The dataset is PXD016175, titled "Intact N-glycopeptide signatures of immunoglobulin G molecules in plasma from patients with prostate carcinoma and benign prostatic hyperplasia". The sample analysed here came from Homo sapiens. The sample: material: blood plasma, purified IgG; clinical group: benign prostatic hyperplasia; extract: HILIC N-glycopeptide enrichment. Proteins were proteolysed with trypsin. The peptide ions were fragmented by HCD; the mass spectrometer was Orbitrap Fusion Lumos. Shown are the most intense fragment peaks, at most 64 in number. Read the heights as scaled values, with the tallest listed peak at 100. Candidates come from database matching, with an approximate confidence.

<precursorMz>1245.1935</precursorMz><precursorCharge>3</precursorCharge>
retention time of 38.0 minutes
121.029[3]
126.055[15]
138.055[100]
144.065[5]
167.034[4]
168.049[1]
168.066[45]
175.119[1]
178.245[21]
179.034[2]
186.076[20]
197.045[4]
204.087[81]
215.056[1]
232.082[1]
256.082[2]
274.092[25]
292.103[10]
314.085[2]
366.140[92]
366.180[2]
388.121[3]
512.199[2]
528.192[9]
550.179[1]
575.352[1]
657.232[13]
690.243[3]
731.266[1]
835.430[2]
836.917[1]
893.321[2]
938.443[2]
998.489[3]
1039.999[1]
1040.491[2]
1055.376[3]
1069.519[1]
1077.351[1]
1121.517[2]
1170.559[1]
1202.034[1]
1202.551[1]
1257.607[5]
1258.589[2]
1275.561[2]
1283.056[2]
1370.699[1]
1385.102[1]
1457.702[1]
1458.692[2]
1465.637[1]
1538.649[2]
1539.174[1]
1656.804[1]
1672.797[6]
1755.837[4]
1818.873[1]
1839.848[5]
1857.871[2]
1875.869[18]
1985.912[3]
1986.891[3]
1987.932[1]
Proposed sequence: N(+2059.73)TSISTAYMELSSLR selected as M+1 (90%)
Molecular formula: C149H246N24O83S
Monoisotopic mass: 3731.5487 Da
Explained intensity: 81%
Neutral mass: 3732.559 Da (M+1 peak)
Fragment matches: 175.119 y1, 575.352 y5, 835.430 y7, 998.489 y8, 1069.519 y9, 1257.607 y11, 1370.699 y12, 1457.702 y13, 138.055 ox HexNAc fragment, 144.065 ox HexNAc fragment, 168.066 ox HexNAc-2H2O, 186.076 ox HexNAc-H2O, 204.087 ox HexNAc, 274.092 ox NeuAc-H2O, 292.103 ox NeuAc, 366.140 ox HexHexNAc, 512.199 ox HexHexNAcFuc, 528.192 ox Hex2HexNAc, 657.232 ox HexHexNAcNeuAc, 836.917 Y0++, 938.443 Y1++, 1039.999 Y2++, 1202.034 Y4++, 1283.056 Y5++, 1672.797 Y0, 1875.869 Y1, 1040.491 Y2++ isotope